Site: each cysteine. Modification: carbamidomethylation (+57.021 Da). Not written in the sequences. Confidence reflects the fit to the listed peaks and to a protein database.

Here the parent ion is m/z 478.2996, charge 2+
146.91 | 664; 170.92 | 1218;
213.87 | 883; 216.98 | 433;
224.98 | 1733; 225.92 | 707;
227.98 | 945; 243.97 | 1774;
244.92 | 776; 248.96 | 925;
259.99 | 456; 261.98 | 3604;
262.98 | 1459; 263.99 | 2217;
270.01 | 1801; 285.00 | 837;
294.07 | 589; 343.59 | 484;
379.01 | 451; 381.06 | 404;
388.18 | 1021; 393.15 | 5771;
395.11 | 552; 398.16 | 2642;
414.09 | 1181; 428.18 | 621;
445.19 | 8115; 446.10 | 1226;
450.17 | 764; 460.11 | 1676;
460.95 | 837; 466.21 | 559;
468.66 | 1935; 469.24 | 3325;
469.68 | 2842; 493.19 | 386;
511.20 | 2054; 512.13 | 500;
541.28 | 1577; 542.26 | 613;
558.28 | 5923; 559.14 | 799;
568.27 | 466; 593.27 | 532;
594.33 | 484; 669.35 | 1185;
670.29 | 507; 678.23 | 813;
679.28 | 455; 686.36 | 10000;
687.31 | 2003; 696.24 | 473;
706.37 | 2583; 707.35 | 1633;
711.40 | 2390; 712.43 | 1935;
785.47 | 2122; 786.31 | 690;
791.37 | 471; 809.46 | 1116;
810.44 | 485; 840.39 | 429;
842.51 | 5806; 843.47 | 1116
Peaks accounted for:
- 146.91: y1
- 259.99: y2
- 388.18: y4
- 445.19: y5
- 558.28: y6
- 686.36: y7
- 785.47: y8
- 393.15: y8 2+
- 842.51: y9
- 170.92: b2
- 270.01: b3
- 398.16: b4
- 511.20: b5
- 568.27: b6
- 696.24: b8
- 809.46: b9
- 428.18: y5-NH3
- 541.28: y6-NH3
- 669.35: y7-NH3
- 381.06: b4-NH3
- 493.19: b5-H2O
- 678.23: b8-H2O
- 791.37: b9-H2O
- 469.24: precursor-H2O 2+
- 446.10: y5 isotope
- 512.13: b5 isotope
- 542.26: y6-NH3 isotope
- 559.14: y6 isotope
- 670.29: y7-NH3 isotope
- 687.31: y7 isotope
- 786.31: y8 isotope
- 810.44: b9 isotope
- 843.47: y9 isotope
Putative peptide: IGVQLGGALK
Probability: 99%
Lower-ranked matches: none close
PTMs: none
Chemical formula: C43H78N12O12
Calculated monoisotopic mass: 954.5862 Da
Error: -1.6 ppm
Matched intensity: 63%
Bonds covered: 8 of 9
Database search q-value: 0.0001

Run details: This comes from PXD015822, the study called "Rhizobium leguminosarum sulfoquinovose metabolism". Sample organism: Rhizobium cf. leguminosarum. Recorded for this sample: material: whole cell lysate; treatment: sulfoquinovose. The sample was digested using trypsin. Fragmentation was carried out by CID, with LTQ Orbitrap Elite as the instrument. Expect fragment mass errors of up to 0.5 m/z.